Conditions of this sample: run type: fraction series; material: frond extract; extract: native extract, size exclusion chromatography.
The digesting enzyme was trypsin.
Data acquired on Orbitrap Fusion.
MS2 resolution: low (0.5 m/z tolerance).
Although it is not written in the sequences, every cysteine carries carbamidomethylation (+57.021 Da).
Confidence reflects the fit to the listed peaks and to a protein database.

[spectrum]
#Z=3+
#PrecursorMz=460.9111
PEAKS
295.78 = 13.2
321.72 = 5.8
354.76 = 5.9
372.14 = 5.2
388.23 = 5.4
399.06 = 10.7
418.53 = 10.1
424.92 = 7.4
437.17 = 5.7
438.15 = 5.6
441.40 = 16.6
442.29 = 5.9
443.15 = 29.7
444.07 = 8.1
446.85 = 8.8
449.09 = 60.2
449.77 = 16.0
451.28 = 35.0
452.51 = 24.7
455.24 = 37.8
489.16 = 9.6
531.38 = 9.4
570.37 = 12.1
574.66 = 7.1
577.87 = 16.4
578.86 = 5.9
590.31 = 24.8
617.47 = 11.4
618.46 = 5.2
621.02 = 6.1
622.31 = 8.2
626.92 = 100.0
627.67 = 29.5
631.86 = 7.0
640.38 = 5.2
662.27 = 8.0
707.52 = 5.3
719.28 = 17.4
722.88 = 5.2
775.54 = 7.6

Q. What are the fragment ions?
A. 489.16 (y4+) | 590.31 (y5+ +T) | 295.78 (y5++) | 719.28 (y6+ +E) | 626.92 (y11++) | 418.53 (y11+++) | 531.38 (b5+) | 662.27 (b6+ +M) | 446.85 (b8++ +ET) | 455.24 (precursor-H2O+++)

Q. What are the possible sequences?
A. KPFGTMETDVKK
Confidence in the match: 0.99

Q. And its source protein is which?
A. PPIase cyclophilin-type domain-containing protein (KP509_25G015100, A0A8T2RQX2), residues 153 to 164.